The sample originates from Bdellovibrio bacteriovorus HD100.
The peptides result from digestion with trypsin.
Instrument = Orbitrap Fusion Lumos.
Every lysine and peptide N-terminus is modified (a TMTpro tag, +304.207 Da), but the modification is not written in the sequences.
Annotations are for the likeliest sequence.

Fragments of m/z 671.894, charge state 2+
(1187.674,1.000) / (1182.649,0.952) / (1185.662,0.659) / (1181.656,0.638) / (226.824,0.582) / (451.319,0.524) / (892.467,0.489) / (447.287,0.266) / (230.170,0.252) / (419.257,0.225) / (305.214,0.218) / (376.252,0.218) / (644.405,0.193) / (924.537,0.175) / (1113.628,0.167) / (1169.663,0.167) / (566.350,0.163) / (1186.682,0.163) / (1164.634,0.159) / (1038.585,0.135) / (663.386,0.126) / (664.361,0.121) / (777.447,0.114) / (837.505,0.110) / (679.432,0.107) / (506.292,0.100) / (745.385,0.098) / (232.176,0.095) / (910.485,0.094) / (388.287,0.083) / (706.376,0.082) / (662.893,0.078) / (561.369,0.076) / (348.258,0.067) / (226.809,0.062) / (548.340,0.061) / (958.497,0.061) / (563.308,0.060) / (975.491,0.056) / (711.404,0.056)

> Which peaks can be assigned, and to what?
| m/z | ion |
|---|---|
| 451.319 | y1 |
| 566.350 | y2 |
| 679.432 | y3 |
| 837.505 | y5 |
| 924.537 | y6 |
| 419.257 | b1 |
| 506.292 | b2 |
| 563.308 | b3 |
| 664.361 | b4 |
| 777.447 | b5 |
| 892.467 | b6 |
| 548.340 | y2-18 |
| 662.893 | parent-18^2 |
| 663.386 | parent-17^2 |
| 305.214 | cleaved tag |

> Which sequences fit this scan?
NSGTLDK (secure, 99%)

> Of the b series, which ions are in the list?
b1, b2, b3, b4, b5 and b6.

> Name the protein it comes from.
Adenylate cyclase (cyaK, Q6MJX6), residues 664 to 670.

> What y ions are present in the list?
y1, y2, y3, y5 and y6.

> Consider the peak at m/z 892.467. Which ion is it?
m/z 892.467 corresponds to b6, i.e. the first 6 residues (NSGTLD), charge 1+.